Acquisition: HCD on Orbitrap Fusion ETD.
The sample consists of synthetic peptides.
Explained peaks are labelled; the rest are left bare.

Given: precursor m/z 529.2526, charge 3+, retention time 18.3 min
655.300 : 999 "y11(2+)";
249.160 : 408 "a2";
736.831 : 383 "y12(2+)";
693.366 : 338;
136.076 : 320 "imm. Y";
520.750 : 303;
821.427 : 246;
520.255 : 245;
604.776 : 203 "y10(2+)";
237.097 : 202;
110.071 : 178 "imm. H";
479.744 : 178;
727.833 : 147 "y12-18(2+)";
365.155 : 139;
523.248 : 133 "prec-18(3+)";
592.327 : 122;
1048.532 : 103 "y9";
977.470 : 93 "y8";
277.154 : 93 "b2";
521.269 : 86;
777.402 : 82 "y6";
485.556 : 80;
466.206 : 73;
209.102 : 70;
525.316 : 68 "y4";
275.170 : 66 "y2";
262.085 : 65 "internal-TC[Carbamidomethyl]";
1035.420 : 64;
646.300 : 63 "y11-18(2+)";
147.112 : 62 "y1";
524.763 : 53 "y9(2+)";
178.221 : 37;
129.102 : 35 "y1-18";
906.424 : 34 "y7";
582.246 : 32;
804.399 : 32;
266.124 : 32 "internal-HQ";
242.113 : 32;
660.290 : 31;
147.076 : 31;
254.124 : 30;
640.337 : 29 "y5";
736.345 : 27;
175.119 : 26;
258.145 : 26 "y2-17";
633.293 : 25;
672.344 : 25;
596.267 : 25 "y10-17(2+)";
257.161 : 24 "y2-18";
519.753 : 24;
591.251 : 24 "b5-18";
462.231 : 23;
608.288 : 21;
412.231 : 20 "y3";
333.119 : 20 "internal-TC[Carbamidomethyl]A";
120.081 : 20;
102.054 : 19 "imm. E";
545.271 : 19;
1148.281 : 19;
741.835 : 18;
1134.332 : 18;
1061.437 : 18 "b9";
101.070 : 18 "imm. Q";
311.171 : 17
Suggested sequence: LYTC[Carbamidomethyl]AAEHDLHQK
Posterior probability: 99%
Precursor error: +0.3 ppm; Explained intensity: 59%; Backbone bonds with an ion: 12 of 12; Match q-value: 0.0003; Peptide ends: one end was not made by the enzyme; Residues whose order the peaks leave open: none